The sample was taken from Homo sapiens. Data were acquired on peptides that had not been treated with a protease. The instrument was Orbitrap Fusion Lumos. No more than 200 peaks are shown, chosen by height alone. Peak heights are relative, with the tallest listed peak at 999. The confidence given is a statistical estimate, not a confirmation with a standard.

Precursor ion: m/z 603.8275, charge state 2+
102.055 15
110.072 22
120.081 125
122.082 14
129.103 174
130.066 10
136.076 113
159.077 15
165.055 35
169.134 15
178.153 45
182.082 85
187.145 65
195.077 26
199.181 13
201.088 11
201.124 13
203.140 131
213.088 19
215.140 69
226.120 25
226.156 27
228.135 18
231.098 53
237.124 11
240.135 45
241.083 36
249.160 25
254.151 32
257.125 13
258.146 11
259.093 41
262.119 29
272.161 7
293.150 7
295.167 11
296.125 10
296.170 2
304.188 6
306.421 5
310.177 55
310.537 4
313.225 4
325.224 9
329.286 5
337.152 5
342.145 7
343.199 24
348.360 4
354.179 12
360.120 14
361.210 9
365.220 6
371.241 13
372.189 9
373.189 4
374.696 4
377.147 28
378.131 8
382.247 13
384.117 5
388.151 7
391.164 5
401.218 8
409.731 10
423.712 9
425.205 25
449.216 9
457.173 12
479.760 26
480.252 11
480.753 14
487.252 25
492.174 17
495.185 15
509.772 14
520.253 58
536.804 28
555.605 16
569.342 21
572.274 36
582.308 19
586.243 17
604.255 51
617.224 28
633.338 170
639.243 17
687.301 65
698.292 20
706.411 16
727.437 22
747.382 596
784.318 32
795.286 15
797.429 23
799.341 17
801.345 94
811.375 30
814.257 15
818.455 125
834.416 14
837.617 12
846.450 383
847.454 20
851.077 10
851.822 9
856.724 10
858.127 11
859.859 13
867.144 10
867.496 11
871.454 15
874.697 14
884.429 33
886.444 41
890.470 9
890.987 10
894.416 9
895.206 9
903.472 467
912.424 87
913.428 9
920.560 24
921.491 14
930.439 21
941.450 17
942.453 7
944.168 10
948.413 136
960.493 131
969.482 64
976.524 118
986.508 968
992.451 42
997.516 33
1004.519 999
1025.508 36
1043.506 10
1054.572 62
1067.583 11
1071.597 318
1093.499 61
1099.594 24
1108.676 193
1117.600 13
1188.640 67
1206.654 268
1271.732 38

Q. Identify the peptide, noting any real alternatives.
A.
1. REYALNVGTIA [firm, 99%]

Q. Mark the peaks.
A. immonium E 102.055 | immonium Y 136.076 | int GT 159.077 | int TI-CO 187.145 | y_2 203.140 | int TI 215.140 | int LN 228.135 | int VGT-H2O 240.135 | int GTI-H2O 254.151 | int VGT 258.146 | int GTI 272.161 | y_3 304.188 | y_4-H2O 343.199 | y_4 361.210 | int NVGT 372.189 | int NVGT iso1 373.189 | b_3 449.216 | b_4 520.253 | b_5 633.338 | b_6 747.382 | a_7 818.455 | b_7 846.450 | b_7 iso1 847.454 | b_8-NH3 886.444 | b_8 903.472 | a_9 976.524 | b_9-H2O 986.508 | b_9 1004.519 | b_10-H2O 1099.594 | b_10 1117.600 | precursor 1206.654

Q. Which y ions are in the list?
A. y2, y3 and y4.

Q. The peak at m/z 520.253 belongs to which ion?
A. m/z: 520.253 | Ion: b_4 | Description: the first 4 residues (REYA), charge 1+

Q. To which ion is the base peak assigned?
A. The ion b_9 accounts for m/z 1004.519: the first 9 residues (REYALNVGT), charge 1+.